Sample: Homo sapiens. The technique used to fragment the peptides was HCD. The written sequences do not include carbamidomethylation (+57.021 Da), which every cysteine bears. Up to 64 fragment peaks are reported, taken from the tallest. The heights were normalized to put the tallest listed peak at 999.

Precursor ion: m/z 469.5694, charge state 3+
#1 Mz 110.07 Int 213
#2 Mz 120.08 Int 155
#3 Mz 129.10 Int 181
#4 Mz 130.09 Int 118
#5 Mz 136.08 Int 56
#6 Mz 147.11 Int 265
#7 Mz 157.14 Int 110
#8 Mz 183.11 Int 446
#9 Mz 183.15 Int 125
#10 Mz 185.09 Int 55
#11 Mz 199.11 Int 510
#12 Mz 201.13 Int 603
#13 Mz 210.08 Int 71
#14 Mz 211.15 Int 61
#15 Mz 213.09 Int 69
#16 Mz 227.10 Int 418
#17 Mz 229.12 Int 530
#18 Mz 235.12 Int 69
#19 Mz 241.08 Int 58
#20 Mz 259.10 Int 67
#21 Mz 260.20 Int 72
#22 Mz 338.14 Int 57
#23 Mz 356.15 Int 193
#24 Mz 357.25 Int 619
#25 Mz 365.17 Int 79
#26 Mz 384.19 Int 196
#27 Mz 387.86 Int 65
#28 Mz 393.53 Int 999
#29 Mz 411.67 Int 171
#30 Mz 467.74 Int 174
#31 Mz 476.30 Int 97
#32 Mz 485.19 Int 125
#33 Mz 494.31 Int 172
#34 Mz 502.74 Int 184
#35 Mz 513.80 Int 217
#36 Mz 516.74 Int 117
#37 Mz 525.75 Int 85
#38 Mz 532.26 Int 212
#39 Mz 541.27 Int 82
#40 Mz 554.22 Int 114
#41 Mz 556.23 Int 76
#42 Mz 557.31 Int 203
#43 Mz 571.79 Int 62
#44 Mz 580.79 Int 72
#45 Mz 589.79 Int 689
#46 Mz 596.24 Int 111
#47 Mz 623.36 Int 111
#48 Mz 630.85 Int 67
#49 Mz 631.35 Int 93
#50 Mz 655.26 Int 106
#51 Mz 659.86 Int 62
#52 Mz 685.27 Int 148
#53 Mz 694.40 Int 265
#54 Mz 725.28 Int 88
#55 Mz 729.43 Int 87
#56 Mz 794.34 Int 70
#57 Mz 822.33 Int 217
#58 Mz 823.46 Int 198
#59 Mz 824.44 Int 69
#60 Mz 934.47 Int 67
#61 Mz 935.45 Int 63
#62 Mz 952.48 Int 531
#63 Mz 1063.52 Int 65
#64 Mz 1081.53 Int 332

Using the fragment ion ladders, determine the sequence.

For the precursor at m/z 469.5694 in charge state 3+, the neutral mass is 1405.686 Da.

With water plus a proton (19.018) as the starting point, the y ladder from the C-terminus reads:
y1 147.11: +128.09 = K
y2 260.20: +113.09 = L/I
y3 357.25: +97.05 = P
y4 494.31: +137.06 = H
y5 623.36: +129.05 = E
y6 694.40: +71.04 = A
y8 952.48: +258.08 = a gap consistent with E + E
y9 1081.53: +129.05 = E
From the last y ion up to MH+: 325.16 = an open gap

The steps fix {325.16}E{258.08}AEHPLK, where a mass stands for residues that they leave open. Leu and Ile weigh the same, so both are written L.

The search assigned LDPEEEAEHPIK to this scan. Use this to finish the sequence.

325.16 Da is LDP, whose residues add up to 325.164.
258.08 Da is EE, whose residues add up to 258.085.
The whole peptide comes to 1405.673 Da, against 1405.686 measured.

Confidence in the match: confident
Ion assignments: 110.07 is imm H | 129.10 is y1-18 | 130.09 is y1-17 | 147.11 is y1 | 183.15 is internal PI-28 | 185.09 is internal DP-28 | 199.11 is internal PE-28 | 201.13 is a2 | 211.15 is internal PI | 213.09 is internal DP | 227.10 is internal PE | 229.12 is b2 | 235.12 is internal HP | 241.08 is internal EE-18 | 259.10 is internal EE | 260.20 is y2 | 356.15 is internal PEE | 357.25 is y3 | 393.53 is y10^3+ | 467.74 is y8-18^2+ | 476.30 is y4-18 | 485.19 is internal PEEE | 494.31 is y4 | 532.26 is y9-18^2+ | 541.27 is y9^2+ | 556.23 is internal PEEEA | 580.79 is y10-18^2+ | 589.79 is y10^2+ | 623.36 is y5 | 685.27 is internal PEEEAE | 694.40 is y6 | 934.47 is y8-18 | 935.45 is y8-17 | 952.48 is y8 | 1063.52 is y9-18 | 1081.53 is y9